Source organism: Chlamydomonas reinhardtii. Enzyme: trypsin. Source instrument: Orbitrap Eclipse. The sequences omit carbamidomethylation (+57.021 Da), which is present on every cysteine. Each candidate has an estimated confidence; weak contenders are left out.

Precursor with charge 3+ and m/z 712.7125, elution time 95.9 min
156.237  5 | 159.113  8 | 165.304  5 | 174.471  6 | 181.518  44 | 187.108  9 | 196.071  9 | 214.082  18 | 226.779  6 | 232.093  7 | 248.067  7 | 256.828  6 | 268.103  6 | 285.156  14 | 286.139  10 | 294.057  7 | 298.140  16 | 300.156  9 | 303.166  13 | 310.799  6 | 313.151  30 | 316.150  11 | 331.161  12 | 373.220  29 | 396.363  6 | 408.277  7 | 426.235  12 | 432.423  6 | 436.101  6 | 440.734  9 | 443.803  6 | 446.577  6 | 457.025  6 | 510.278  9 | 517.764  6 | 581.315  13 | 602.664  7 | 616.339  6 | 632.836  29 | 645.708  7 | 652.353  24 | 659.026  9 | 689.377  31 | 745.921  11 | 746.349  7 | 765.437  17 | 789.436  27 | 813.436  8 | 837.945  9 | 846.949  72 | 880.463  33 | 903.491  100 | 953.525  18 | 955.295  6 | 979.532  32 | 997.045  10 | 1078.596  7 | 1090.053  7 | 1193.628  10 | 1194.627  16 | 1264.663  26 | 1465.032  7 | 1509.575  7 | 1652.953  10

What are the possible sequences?
GSSVLDSLLADVVDLAAHPTR
ID confidence: secure, 99%

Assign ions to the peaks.
y3 = 373.220 | y4 = 510.278 | y5 = 581.315 | y6 = 652.353 | y7 = 765.437 | y8 = 880.463 | y8 2+ = 440.734 | y9 = 979.532 | y10 = 1078.596 | y11 = 1193.628 | y12 = 1264.663 | y12 2+ = 632.836 | y13 2+ = 689.377 | y14 2+ = 745.921 | y15 2+ = 789.436 | y16 2+ = 846.949 | y17 2+ = 903.491 | b3 = 232.093 | b4 = 331.161 | y16-H2O 2+ = 837.945 | b3-H2O = 214.082 | b4-H2O = 313.151 | b5-H2O = 426.235 | a4 = 303.166 | int. SV-CO = 159.113 | int. SV = 187.108 | int. ADV = 286.139 | int. LDS-H2O = 298.140 | int. LAD = 300.156 | int. LDS = 316.150

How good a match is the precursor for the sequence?
Compared with the calculated m/z (712.7147), the error amounts to -3.1 ppm.

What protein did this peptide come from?
Cilia- and flagella-associated protein 251 (CFAP251, A8IRK7), residues 373 to 393; the same sequence is also encoded elsewhere (other genes: 1).

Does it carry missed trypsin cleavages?
None.